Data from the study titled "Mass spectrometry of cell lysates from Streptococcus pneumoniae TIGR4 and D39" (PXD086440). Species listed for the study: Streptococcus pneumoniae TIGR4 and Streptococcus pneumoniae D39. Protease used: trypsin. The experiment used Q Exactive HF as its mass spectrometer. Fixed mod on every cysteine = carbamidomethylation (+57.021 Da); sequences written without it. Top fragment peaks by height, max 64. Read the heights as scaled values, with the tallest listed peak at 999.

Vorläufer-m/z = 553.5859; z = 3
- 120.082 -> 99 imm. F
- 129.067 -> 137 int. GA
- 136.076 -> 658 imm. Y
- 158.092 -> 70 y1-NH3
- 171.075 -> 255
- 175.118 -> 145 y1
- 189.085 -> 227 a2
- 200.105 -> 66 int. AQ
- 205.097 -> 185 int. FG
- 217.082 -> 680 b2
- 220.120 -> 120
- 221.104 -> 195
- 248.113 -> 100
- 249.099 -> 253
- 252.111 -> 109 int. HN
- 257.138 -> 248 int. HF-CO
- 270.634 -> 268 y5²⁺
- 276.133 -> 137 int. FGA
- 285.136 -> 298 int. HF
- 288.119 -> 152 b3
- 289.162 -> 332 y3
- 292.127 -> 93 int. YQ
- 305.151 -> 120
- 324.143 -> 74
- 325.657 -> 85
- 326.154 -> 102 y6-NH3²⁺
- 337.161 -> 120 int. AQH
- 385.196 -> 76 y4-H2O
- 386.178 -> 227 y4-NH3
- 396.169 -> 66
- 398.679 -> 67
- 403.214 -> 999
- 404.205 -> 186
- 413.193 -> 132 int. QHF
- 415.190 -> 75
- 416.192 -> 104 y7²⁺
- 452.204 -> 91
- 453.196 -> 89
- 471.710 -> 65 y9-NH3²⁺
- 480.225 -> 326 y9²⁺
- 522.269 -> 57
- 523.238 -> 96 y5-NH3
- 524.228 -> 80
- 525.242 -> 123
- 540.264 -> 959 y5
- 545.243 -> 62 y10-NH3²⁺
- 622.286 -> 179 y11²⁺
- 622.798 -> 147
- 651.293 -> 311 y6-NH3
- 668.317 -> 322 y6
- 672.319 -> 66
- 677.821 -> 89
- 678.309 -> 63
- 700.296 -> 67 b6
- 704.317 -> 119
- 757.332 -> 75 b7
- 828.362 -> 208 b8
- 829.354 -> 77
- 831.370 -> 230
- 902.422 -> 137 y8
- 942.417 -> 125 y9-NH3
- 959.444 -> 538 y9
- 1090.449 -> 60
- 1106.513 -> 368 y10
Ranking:
1. TDAQHFGAYQHNGGR (prob. 99%)
Formula: C70H99N25O23
Theoretical neutral mass: 1657.7346 Da
Precursor mass error: +0.8 ppm
Backbone bonds with an ion: 11 of 14
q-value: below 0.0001
Organism: Streptococcus pneumoniae
Observed mass: 1657.736 Da
Order taken from the database: T1-D2, H11-N12